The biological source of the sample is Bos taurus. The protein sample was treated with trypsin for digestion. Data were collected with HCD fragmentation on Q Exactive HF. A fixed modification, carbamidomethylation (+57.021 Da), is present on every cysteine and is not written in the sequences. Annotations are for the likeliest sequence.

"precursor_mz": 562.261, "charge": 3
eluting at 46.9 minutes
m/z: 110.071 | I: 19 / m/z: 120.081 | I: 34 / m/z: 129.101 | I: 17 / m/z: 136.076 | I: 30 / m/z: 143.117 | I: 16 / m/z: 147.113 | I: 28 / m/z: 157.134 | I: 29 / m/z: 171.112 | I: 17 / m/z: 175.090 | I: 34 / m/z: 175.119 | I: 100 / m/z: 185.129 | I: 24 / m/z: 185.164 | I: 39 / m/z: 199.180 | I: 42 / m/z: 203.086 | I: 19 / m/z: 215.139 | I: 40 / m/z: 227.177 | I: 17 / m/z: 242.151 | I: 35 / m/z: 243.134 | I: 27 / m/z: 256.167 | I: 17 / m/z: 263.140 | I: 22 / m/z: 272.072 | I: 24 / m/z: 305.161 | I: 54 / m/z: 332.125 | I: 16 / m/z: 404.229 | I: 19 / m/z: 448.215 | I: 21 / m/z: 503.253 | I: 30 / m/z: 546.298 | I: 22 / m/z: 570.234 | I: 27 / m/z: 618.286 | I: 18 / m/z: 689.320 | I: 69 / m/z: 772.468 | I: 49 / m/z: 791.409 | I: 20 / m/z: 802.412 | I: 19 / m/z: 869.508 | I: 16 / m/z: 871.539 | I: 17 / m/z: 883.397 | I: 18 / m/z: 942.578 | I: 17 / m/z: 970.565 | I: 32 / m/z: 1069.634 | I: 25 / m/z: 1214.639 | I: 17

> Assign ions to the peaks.
y1 +R at 175.119, y4 +AEQ at 503.253, y5 +D at 618.286, y6 +A at 689.320, y7 +I at 802.412, b2 +(pyro)-QC at 272.072, b5 +ANL at 570.234, internal AIA at 256.167

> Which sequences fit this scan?
(pyro)-QCANLQNAIADAEQR (prob. 0.99)

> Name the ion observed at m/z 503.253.
At m/z 503.253 the ion is y4, which denotes the last 4 residues (AEQR), charge 1+.

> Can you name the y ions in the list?
y1, y4, y5, y6 and y7.